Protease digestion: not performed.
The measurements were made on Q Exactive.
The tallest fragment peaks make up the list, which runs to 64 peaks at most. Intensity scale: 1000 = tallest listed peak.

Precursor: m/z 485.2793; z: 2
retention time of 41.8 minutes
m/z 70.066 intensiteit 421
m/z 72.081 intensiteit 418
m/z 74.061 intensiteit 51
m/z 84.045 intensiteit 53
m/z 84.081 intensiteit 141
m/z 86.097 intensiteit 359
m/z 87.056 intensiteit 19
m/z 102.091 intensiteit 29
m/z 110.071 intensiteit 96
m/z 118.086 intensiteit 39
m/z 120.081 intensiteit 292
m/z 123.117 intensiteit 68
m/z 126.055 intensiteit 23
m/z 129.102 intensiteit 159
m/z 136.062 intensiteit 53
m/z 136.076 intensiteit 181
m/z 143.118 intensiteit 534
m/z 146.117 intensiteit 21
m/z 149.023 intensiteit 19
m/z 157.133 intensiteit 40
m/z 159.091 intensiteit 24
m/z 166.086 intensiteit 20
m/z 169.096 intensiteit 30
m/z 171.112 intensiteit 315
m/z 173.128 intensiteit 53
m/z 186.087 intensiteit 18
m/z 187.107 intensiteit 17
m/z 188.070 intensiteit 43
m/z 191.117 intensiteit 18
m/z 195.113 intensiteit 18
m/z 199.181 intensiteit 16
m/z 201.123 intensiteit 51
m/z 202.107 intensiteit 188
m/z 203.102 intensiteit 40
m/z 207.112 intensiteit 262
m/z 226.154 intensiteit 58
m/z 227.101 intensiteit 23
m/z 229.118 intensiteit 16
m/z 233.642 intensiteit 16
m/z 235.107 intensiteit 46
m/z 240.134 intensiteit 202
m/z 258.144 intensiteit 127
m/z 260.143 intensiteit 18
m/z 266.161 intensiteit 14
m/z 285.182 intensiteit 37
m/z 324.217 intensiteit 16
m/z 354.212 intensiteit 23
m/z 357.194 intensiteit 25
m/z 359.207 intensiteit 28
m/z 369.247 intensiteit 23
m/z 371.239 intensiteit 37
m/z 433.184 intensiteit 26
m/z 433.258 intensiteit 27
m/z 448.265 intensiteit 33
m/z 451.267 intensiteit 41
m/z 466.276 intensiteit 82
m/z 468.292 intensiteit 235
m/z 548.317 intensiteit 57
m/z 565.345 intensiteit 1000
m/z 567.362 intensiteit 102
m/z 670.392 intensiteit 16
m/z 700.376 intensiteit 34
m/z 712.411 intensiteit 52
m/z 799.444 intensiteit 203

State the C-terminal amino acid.
Valine, written V.

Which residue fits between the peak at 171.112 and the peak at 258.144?
The distance between the peaks is 87.032, which fits the residue mass of serine (S), 87.032.

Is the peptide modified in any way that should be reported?
None to report.

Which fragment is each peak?
m/z 70.07: P immonium
m/z 72.08: V immonium
m/z 118.09: y1
m/z 120.08: F immonium
m/z 143.12: a2
m/z 169.10: internal-VS-H2O
m/z 171.11: b2
m/z 187.11: internal-VS
m/z 195.11: internal-PP
m/z 207.11: internal-SF-CO
m/z 235.11: internal-SF
m/z 240.13: b3-H2O
m/z 258.14: b3
m/z 354.21: y3-NH3
m/z 371.24: y3
m/z 448.27: internal-PPPR
m/z 451.27: y4-NH3
m/z 468.29: y4
m/z 548.32: y5-NH3
m/z 565.35: y5
m/z 712.41: y6
m/z 799.44: y7

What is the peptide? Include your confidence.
{"AVSFPPPRV": "99%"}

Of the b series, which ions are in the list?
b2 and b3.

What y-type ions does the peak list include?
y1, y3, y4, y5, y6 and y7.